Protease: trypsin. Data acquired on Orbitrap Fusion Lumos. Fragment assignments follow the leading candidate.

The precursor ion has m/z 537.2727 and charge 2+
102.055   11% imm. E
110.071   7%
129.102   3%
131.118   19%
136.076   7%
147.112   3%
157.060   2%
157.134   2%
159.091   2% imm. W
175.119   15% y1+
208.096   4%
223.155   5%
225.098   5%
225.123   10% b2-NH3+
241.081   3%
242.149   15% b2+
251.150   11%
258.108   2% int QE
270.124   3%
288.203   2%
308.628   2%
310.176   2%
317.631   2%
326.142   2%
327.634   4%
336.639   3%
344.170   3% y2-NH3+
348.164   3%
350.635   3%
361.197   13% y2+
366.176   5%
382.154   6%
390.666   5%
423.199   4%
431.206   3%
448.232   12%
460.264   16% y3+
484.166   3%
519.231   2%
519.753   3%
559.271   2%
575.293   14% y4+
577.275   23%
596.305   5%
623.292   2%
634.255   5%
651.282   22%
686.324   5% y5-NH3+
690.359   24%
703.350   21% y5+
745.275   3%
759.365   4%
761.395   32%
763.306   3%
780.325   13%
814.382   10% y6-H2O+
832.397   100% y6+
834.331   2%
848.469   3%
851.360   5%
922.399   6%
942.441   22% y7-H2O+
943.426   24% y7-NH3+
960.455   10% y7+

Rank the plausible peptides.
LQEQDVWR [99%]